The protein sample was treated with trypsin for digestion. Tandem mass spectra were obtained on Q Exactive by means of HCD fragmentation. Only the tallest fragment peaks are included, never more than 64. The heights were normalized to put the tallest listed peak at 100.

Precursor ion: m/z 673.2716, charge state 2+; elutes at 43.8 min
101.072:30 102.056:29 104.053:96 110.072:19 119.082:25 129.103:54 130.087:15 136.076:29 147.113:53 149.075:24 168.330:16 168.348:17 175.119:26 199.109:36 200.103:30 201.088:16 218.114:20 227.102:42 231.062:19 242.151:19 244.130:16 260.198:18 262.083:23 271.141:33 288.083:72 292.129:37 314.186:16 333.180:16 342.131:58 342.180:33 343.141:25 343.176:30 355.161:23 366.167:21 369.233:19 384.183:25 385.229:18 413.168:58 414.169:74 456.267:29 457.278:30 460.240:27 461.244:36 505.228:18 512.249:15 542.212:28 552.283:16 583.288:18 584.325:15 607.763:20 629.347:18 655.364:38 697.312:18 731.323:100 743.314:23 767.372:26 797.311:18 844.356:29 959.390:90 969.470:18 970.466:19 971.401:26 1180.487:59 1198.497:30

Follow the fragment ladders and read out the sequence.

The 2+ precursor ion, m/z 673.2716, has neutral mass 1344.529 Da.

For the y series, read from the C-terminus and start from water plus a proton (19.018):
y1 175.119: +156.101 = R
y 512.249: +337.130 = an unassigned stretch
y 583.288: +71.039 = A
y 743.314: +160.026 = C(+57.02)
y 844.356: +101.042 = T
y 959.390: +115.034 = D
Remainder from the last y ion to MH+: 386.15 = an unassigned stretch

b series, N-terminal end first, starting from the mass of a proton (1.007):
b2 231.062: +230.055 = possibly D + D
b3 288.083: +57.021 = G

Across the two ladders, b 288.083 to the complement of y 959.390: 99.07 = V

These steps get as far as [230.055]GVDTC[+57.0215]A[337.130]R, leaving the gaps open.

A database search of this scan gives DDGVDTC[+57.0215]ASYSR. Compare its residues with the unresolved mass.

DD accounts for the 230.055 gap (calc. 230.054).
SYS accounts for the 337.130 gap (calc. 337.127).
Whole peptide: calculated 1344.525 Da, measured 1344.529.

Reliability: secure, 99%
Fragment matches: [(175.119, "y1"), (512.249, "y4"), (583.288, "y5"), (743.314, "y6"), (844.356, "y7"), (959.390, "y8"), (231.062, "b2"), (288.083, "b3"), (414.169, "y7-NH3++"), (136.076, "Imm-Y")]